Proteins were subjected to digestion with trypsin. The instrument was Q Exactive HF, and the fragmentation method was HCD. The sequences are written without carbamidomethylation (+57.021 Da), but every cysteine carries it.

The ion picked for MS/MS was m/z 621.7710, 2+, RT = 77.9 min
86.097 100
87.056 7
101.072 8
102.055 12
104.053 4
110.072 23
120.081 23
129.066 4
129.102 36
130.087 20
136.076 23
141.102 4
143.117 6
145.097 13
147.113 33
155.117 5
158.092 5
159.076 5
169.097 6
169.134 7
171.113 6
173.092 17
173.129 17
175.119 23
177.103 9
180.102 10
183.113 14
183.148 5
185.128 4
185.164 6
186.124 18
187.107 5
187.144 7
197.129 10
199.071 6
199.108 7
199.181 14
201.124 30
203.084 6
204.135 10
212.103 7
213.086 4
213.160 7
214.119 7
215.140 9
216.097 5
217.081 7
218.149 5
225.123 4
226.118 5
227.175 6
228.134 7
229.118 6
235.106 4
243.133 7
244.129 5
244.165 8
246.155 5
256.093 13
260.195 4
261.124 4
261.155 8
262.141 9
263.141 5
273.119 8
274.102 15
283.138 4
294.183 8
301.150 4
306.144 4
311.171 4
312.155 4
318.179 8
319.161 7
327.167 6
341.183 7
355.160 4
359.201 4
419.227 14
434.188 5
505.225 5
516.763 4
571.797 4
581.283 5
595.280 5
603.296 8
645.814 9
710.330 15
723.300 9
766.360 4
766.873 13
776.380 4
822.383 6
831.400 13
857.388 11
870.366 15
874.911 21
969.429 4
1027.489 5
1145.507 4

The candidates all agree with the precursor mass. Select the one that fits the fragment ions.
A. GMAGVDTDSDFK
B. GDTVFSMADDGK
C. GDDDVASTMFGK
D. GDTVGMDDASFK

Answer: B
b and y ions matched in the spectrum: 2 for A, 9 for B, 2 for C and 5 for D.

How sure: 99%
Fragment ions:
| m/z | ion |
|---|---|
| 129.102 | y1-H2O |
| 147.113 | y1 |
| 120.081 | Imm-F |
| 130.087 | y1-NH3 |
| 186.124 | y2-H2O |
| 274.102 | b3 |
| 870.366 | y8 |
| 256.093 | b3-H2O |
| 204.135 | y2 |
| 723.300 | y7 |
| 319.161 | y3 |
| 187.107 | y2-NH3 |
| 505.225 | y5 |
| 434.188 | y4 |
| 355.160 | b4-H2O |
| 104.053 | Imm-M |
| 969.429 | y9 |
| 301.150 | y3-H2O |